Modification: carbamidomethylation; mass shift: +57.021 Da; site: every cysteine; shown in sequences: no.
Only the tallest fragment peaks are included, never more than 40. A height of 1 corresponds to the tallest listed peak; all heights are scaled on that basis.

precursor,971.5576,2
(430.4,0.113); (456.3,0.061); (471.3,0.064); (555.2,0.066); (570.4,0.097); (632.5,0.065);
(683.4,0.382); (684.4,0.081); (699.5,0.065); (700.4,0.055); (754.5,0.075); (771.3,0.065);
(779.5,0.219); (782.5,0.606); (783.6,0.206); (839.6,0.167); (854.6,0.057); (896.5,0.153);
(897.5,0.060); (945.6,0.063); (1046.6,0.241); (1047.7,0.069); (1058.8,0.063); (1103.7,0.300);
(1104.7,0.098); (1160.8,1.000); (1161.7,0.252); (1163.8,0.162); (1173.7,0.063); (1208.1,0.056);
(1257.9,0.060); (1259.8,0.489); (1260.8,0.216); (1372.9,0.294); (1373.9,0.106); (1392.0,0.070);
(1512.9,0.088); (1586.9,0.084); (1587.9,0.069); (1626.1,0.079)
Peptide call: AGVKDVLVGGPGIFSDLGIK (confident, 99%)
Elemental formula: C89H148N22O26 | Calculated mass: 1941.0935 Da | Source protein: 1-deoxy-D-xylulose-5-phosphate synthase (dxs, U1FGB3) | Residues whose order the peaks leave open: A1-K4, P11-I13, G18-K20
Ions assigned:
  1160.8 y12
  782.5 b8
  1259.8 y13
  683.4 b7
  1103.7 y11
  1372.9 y14
  1161.7 y12 M+1
  1046.6 y10
  779.5 y7
  1260.8 y13 M+1
  783.6 b8 M+1
  839.6 b9
  1163.8 b13
  896.5 b10
  430.4 y4
  1373.9 y14 M+1
  1104.7 y11 M+1
  570.4 b6
  1512.9 b16
  1586.9 y16
  684.4 b7 M+1
  1626.1 b17
  754.5 a8
  1047.7 y10 M+1
  1587.9 y16 M+1
  699.5 b15++
  632.5 y6
  471.3 b5
  897.5 b10 M+1

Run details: The specimen is from Cutibacterium granulosum DSM 20700. The protein sample was treated with trypsin for digestion. Tandem mass spectra were obtained on Orbitrap Fusion Lumos by means of CID fragmentation. MS2 resolution: low (0.5 m/z tolerance).